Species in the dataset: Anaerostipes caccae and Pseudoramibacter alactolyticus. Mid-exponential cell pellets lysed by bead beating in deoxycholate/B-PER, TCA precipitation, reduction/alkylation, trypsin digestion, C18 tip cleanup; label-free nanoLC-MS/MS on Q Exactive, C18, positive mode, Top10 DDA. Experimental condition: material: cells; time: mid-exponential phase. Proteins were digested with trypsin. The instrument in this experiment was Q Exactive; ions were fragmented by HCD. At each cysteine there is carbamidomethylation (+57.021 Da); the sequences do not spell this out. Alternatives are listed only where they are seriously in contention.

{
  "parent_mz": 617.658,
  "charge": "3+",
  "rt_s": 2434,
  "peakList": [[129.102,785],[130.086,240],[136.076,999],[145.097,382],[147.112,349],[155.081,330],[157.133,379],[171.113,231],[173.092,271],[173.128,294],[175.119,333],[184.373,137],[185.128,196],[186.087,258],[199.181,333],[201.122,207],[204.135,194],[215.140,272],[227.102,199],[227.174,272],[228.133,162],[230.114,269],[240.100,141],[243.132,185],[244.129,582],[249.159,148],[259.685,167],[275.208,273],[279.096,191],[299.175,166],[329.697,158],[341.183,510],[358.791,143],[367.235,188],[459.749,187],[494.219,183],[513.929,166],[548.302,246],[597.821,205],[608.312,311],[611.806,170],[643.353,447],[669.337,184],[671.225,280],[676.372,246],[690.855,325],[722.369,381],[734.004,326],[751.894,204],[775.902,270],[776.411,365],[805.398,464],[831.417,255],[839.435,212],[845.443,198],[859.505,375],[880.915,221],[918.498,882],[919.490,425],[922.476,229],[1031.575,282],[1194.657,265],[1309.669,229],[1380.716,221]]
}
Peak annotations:
147.112 y(1)
275.208 y(2)
548.302 y(5)
676.372 y(6)
805.398 y(7)
918.498 y(8)
459.749 y(8)^2
1031.575 y(9)
1194.657 y(10)
597.821 y(10)^2
1309.669 y(11)
1380.716 y(12)
690.855 y(12)^2
775.902 y(14)^2
173.092 b(2)
129.102 y(1)-18
130.086 y(1)-17
831.417 y(15)-17^2
155.081 b(2)-18
145.097 a(2)
136.076 immonium Y
Possible peptides:
- ATQGLADYILEQGTDKK - firm
Mods: none; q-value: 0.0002; Measured neutral mass: 1849.952 Da